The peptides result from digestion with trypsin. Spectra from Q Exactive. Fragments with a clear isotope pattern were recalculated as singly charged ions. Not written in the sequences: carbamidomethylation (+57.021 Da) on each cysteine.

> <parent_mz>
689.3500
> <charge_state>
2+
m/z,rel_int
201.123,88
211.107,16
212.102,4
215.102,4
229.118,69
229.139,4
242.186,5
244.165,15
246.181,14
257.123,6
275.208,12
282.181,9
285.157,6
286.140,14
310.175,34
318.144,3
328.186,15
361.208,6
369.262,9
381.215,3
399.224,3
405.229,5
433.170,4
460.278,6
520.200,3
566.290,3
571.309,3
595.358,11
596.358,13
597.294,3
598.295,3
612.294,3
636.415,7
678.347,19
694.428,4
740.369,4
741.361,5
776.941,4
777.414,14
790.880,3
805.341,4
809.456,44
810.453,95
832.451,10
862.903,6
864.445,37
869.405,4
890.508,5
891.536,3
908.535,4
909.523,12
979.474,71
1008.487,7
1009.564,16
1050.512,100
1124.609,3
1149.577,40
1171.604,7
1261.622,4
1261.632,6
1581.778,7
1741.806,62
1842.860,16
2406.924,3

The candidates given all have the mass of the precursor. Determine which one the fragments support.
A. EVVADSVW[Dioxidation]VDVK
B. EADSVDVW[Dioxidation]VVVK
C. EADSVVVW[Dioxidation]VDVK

Option: A; peptide: EVVADSVW[Dioxidation]VDVK. Count of matched b and y ions: 12 for A, 1 for B and 5 for C.

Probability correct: 0.90
Fragment matches: 201.123 is a2; 211.107 is b2-H2O; 215.102 is int VD; 229.118 is b2; 246.181 is y2; 286.140 is int VAD; 310.175 is b3-H2O; 318.144 is int VW[Dioxidation]; 328.186 is b3; 361.208 is y3; 381.215 is b4-H2O; 399.224 is b4; 433.170 is int W[Dioxidation]VD; 460.278 is y4; 520.200 is int DSVW[Dioxidation]; 566.290 is y10-H2O++; 678.347 is y5; 777.414 is y6; 864.445 is y7; 979.474 is y8; 1050.512 is y9; 1149.577 is y10